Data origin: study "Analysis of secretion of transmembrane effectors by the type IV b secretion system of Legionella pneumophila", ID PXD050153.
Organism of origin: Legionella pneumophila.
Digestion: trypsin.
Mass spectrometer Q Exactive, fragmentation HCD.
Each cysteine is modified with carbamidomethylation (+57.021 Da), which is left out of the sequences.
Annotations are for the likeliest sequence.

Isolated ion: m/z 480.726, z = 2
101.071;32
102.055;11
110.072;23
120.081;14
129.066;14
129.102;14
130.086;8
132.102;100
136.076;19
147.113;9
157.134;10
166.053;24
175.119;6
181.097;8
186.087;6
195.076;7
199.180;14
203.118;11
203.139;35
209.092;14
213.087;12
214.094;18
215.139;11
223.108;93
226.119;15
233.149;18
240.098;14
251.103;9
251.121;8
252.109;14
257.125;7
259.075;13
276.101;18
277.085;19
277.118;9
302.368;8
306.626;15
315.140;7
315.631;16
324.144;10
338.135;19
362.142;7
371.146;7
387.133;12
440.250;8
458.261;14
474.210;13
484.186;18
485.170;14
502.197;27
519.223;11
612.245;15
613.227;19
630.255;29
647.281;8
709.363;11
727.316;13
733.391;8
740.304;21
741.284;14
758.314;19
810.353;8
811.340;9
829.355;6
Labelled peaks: 132.102 = y(1); 203.139 = y(2); 226.119 = b(2); 502.197 = b(4); 630.255 = b(5); 758.314 = b(6); 829.355 = b(7); 209.092 = b(2)-NH3; 338.135 = b(3)-NH3; 484.186 = b(4)-H2O; 485.170 = b(4)-NH3; 612.245 = b(5)-H2O; 613.227 = b(5)-NH3; 740.304 = b(6)-H2O; 741.284 = b(6)-NH3; 811.340 = b(7)-H2O; 101.071 = a(1); 102.055 = Imm-E
Plausible peptides:
- QPEM[Oxidation]QQAL | 99%
Theoretical neutral mass: 959.4382 Da; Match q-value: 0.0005; Neutral mass: 959.437 Da; Order not fixed by the main ion series: Q1-P2, E3-M4